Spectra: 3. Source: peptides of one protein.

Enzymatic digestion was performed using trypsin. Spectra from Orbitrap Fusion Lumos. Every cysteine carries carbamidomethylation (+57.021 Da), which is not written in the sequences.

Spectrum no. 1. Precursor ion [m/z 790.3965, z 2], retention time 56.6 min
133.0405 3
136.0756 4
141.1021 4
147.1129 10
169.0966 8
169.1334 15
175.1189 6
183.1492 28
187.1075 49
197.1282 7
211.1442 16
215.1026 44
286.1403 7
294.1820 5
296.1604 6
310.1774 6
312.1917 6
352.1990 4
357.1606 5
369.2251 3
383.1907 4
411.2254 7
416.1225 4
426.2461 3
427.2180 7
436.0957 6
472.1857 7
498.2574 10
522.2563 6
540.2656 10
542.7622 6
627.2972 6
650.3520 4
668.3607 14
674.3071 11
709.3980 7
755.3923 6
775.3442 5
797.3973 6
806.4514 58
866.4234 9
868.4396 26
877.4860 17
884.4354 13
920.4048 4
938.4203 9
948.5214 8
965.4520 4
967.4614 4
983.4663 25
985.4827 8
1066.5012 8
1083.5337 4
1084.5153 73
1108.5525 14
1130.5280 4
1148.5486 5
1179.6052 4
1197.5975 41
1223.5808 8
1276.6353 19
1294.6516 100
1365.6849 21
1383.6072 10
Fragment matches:
147.1129: y1
310.1774: y2
411.2254: y3
540.2656: y4
668.3607: y5
797.3973: y6
868.4396: y7
983.4663: y8
1084.5153: y9
542.7622: y9^2+
1197.5975: y10
1294.6516: y11
1365.6849: y12
215.1026: b2
286.1403: b3
383.1907: b4
522.2563: y4-H2O
650.3520: y5-H2O
965.4520: y8-H2O
1066.5012: y9-H2O
1276.6353: y11-H2O
627.2972: b12-NH3^2+
187.1075: a2
141.1021: internal AP-CO
169.0966: internal AP
183.1492: internal PL-CO
211.1442: internal PL
294.1820: internal PLT-H2O
312.1917: internal PLT
427.2180: internal PLTD
498.2574: internal PLTDA
136.0756: imm Y
Potential peptides: {"DVAPLTDAEKETYK": "99%"}

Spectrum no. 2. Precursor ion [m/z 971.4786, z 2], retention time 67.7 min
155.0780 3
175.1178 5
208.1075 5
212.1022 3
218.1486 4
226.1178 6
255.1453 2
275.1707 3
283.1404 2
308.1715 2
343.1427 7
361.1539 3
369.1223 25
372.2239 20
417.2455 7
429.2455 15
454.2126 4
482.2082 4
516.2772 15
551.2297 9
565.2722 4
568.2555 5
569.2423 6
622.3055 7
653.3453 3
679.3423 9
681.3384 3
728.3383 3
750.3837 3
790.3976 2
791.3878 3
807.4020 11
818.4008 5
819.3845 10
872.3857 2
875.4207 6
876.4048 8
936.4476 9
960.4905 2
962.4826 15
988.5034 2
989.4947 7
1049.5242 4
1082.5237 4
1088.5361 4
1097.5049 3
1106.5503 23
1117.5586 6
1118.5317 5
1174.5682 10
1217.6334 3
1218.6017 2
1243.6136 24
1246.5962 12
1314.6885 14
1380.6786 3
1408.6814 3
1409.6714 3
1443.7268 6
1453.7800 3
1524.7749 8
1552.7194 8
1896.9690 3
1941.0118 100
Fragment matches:
218.1486: y2
275.1707: y3
372.2239: y4
429.2455: y5
516.2772: y6
679.3423: y7
750.3837: y8
807.4020: y9
936.4476: y10
1049.5242: y11
1106.5503: y12
1243.6136: y13
622.3055: y13^2+
1443.7268: y15
226.1178: b2
1088.5361: y12-H2O
208.1075: b2-H2O
369.1223: b3-NH3
482.2082: b4-NH3
568.2555: b5-H2O
569.2423: b5-NH3
681.3384: b6-H2O
818.4008: b7-H2O
819.3845: b7-NH3
875.4207: b8-H2O
876.4048: b8-NH3
988.5034: b9-H2O
989.4947: b9-NH3
1117.5586: b10-H2O
1118.5317: b10-NH3
1174.5682: b11-H2O
1246.5962: b12-NH3
1408.6814: b13-H2O
1409.6714: b13-NH3
1552.7194: b15-H2O
962.4826: precursor-H2O^2+
212.1022: internal GPG
283.1404: internal GPGA
308.1715: internal IHG
343.1427: internal CLS-H2O
361.1539: internal CLS
Potential peptides: {"QPCLSIHGIEGAYSGPGAK": "99%"}

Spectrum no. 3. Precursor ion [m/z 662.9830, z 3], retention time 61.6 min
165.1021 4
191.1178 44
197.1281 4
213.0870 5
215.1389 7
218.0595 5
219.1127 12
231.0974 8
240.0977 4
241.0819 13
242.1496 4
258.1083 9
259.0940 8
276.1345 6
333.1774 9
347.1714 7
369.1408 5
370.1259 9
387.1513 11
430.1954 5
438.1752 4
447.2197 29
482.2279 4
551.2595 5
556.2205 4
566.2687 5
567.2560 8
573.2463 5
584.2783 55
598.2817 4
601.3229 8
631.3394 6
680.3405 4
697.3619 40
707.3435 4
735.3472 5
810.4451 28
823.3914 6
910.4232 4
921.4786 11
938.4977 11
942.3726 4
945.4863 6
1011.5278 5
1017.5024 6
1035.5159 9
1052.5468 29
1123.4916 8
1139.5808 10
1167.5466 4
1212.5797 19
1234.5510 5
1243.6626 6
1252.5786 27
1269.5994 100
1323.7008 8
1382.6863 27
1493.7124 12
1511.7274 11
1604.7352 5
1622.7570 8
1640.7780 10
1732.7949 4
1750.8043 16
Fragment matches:
333.1774: y3
447.2197: y4
584.2783: y5
697.3619: y6
810.4451: y7
938.4977: y8
1052.5468: y9
1212.5797: y10
1269.5994: y11
1382.6863: y12
1511.7274: y13
1640.7780: y14
219.1127: b2
347.1714: b3
430.1954: y4-NH3
566.2687: y5-H2O
567.2560: y5-NH3
680.3405: y6-NH3
921.4786: y8-NH3
1035.5159: y9-NH3
598.2817: y10-NH3^2+
1252.5786: y11-NH3
1493.7124: y13-H2O
1622.7570: y14-H2O
1750.8043: y15-H2O
191.1178: a2
218.0595: internal GC
231.0974: internal EE-CO
240.0977: internal QE-H2O
241.0819: internal EE-H2O
242.1496: internal QL
258.1083: internal QE
259.0940: internal EE
276.1345: internal FQ
369.1408: internal QEE-H2O
387.1513: internal QEE
438.1752: internal HNGE
Potential peptides: {"AFQEEIGCNQLLHNGEK": "99%"}

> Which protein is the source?
Peptidase M20 dimerisation domain-containing protein (g.19009, A0A1B6G8F7, Cuerna arida).

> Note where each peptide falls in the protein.
DVAPLTDAEKETYK (124-137), AFQEEIGCNQLLHNGEK (145-161), QPCLSIHGIEGAYSGPGAK (171-189).

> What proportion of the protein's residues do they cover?
Together they cover 50 out of 337 residues (15%).